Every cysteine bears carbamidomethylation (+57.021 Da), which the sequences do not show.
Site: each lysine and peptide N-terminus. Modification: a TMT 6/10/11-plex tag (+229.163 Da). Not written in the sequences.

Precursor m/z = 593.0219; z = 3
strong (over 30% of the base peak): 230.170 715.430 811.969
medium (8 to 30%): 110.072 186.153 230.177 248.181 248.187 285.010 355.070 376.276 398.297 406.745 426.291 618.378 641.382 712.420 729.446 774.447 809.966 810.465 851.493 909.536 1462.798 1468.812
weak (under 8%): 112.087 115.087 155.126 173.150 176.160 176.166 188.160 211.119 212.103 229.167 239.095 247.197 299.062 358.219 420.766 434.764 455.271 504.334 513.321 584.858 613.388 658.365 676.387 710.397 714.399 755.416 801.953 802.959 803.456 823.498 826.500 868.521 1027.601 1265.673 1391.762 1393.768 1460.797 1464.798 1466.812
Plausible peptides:
1. PVSQARPPPNQK | high
Elemental formula: C73[13C]8H135N21[15N]2O21; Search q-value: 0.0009; Protein: Parafibromin (CDC73, Q6P1J9); Residues: 343-354; Measured neutral mass: 1776.044 Da
Assigned peaks: {"112.087": "imm. R-NH3", "230.170": "intact tag", "358.219": "y4(2+)", "376.276": "y1", "398.297": "a2", "406.745": "y5(2+)", "426.291": "b2", "434.764": "b6(2+)", "455.271": "y6(2+)", "504.334": "y2", "513.321": "b3", "613.388": "a4", "618.378": "y3", "641.382": "b4", "676.387": "y10(2+)", "712.420": "b5", "715.430": "y4", "851.493": "b6-NH3", "868.521": "b6", "909.536": "y6"}

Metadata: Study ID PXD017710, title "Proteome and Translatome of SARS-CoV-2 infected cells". Material from Homo sapiens was analysed. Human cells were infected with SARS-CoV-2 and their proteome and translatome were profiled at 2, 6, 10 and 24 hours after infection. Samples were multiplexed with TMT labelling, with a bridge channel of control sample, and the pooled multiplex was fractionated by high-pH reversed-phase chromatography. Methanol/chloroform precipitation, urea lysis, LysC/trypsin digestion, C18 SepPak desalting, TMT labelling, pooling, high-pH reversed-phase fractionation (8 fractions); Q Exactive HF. The sample: run type: fraction series; material: cells; fraction: 6. Digestion protease: trypsin. Acquired on Q Exactive HF with HCD.